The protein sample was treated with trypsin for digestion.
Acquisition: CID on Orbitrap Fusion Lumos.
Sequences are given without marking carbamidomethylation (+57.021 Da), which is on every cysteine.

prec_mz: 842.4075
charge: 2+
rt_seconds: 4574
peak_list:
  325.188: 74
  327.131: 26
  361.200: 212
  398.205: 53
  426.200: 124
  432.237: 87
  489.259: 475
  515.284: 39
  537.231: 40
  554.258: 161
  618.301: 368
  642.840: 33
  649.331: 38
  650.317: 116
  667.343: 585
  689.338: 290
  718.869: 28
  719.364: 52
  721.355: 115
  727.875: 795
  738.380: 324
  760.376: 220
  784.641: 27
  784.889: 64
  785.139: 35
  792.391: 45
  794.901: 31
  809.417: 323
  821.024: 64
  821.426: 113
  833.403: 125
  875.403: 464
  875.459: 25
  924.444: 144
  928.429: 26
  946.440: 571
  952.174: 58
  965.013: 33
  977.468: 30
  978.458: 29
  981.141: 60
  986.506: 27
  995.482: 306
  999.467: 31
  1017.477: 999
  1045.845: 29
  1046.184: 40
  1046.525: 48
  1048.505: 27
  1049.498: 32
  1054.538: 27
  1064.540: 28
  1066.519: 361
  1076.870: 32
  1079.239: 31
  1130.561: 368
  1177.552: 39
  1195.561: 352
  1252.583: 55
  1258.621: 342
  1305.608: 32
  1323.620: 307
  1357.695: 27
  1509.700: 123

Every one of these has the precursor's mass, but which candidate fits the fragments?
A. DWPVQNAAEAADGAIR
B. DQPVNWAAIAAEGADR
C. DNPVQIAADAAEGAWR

DNPVQIAADAAEGAWR, listed as C. Tally of matched b and y ions: 2 for A, 7 for B and 27 for C.

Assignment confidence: 99%
Fragment ions:
325.188,internal-PVQ
327.131,b3
361.200,y2
398.205,a4
426.200,b4
432.237,y3
489.259,y4
537.231,b5-NH3
554.258,b5
618.301,y5
649.331,b6-H2O
650.317,b6-NH3
667.343,b6
689.338,y6
718.869,y14-H2O²⁺
719.364,y14-NH3²⁺
721.355,b7-NH3
727.875,y14²⁺
738.380,b7
760.376,y7
784.889,y15²⁺
792.391,b8-NH3
809.417,b8
833.403,p-H2O²⁺
875.403,y8
924.444,b9
928.429,y9-H2O
946.440,y9
977.468,b10-H2O
978.458,b10-NH3
995.482,b10
999.467,y10-H2O
1017.477,y10
1048.505,b11-H2O
1049.498,b11-NH3
1066.519,b11
1130.561,y11
1177.552,b12-H2O
1195.561,b12
1252.583,b13
1258.621,y12
1305.608,b14-H2O
1323.620,b14
1357.695,y13
1509.700,b15